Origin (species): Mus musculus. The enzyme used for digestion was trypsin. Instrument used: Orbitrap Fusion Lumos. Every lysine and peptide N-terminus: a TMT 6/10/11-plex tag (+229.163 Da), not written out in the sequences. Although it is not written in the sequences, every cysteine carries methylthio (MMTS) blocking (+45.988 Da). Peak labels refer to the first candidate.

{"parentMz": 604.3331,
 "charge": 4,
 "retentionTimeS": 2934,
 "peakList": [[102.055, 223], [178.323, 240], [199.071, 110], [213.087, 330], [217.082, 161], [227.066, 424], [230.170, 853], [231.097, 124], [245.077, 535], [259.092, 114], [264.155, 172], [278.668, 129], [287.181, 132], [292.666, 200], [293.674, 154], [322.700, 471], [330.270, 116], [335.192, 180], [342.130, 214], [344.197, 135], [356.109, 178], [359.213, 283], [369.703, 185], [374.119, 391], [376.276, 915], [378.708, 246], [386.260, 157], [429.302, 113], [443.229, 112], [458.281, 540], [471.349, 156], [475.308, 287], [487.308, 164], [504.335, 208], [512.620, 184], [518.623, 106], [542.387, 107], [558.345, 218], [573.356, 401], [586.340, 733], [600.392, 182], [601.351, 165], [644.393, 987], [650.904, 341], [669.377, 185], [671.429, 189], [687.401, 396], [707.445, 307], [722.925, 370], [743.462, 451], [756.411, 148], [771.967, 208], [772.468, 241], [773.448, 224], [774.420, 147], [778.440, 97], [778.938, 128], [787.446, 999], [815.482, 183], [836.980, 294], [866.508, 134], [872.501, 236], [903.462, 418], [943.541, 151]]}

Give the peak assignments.
* 376.276 = y1
* 504.335 = y2
* 359.213 = b1
* 458.281 = b2
* 586.340 = b3
* 774.420 = b5
* 903.462 = b6
* 722.925 = b9++
* 787.446 = b10++
* 836.980 = b11++
* 872.501 = b12++
* 487.308 = y2-NH3
* 573.356 = y3-H3PO4
* 287.181 = y3-H3PO4++
* 644.393 = y4-H3PO4
* 322.700 = y4-H3PO4++
* 743.462 = y5-H3PO4
* 943.541 = y7-H3PO4
* 650.904 = y8-H3PO4++
* 707.445 = y9-H3PO4++
* 771.967 = y10-H3PO4++
* 815.482 = y11-H3PO4++
* 669.377 = b4-H2O
* 756.411 = b5-H2O
* 778.440 = b10-H2O++
* 778.938 = b10-NH3++
* 558.345 = a3
* 199.071 = internal SE-H2O
* 217.082 = internal SE
* 429.302 = internal KA
* 471.349 = internal LK
* 542.387 = internal LKA
* 600.392 = internal ELK
* 671.429 = internal ELKA
* 102.055 = immonium E
* 230.170 = intact tag
* 772.468 = y10-H3PO4++ 13C

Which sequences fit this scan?
  EVQTSELKAEVAS[Phospho]QK - almost certain, 99%

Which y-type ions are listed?
y1 and y2.

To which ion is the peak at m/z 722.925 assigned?
The peak at m/z 722.925 is b9++: the first 9 residues (EVQTSELKA), charge 2+.

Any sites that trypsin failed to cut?
Missed after K8; count 1.

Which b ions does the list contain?
b1, b2, b3, b5, b6, b9, b10, b11 and b12.